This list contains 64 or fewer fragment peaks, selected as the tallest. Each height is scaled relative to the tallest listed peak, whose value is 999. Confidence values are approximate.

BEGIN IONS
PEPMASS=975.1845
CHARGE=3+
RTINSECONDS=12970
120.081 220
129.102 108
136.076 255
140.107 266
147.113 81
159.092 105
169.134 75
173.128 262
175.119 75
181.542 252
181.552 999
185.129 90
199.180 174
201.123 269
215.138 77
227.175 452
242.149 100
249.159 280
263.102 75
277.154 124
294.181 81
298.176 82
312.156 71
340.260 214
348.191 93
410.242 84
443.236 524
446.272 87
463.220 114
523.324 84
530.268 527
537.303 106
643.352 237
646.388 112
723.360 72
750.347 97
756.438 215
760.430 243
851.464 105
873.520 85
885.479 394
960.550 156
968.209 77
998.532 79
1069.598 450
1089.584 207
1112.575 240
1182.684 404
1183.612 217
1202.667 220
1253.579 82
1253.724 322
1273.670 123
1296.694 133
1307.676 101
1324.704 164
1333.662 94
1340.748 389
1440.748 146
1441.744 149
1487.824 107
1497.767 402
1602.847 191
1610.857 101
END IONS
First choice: YITGTDILDMKLEDILESINSIK(prop)SR (confidence 35%); or none of these (confidence 65%)
Precursor neutral mass: 2922.532 Da
Fragment assignments: 175.119 y1, 446.272 y3, 646.388 y5, 760.430 y6, 873.520 y7, 960.550 y8, 1089.584 y9, 1202.667 y10, 1273.670 y22(2+), 277.154 b2, 249.159 a2, 136.076 imm. Y

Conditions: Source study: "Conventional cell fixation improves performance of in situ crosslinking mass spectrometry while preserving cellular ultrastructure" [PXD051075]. Organisms in this study: Escherichia coli and Homo sapiens. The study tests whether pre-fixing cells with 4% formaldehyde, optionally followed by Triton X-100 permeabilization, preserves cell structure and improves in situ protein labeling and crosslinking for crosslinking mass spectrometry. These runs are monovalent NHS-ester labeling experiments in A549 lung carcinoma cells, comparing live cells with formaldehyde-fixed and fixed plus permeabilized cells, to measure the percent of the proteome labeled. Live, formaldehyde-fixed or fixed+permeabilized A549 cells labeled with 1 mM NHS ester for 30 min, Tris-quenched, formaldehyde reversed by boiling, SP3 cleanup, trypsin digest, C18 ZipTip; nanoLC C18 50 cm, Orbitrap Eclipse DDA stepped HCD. The sample: strain: A549; material: cells; treatment: no fixation; dose: 1 mM labeling reagent; time: 30 min labeling; medium: Ham's F-12K with 10% FBS. The protease here was trypsin. For these measurements the instrument was Orbitrap Eclipse and fragmentation was done by HCD.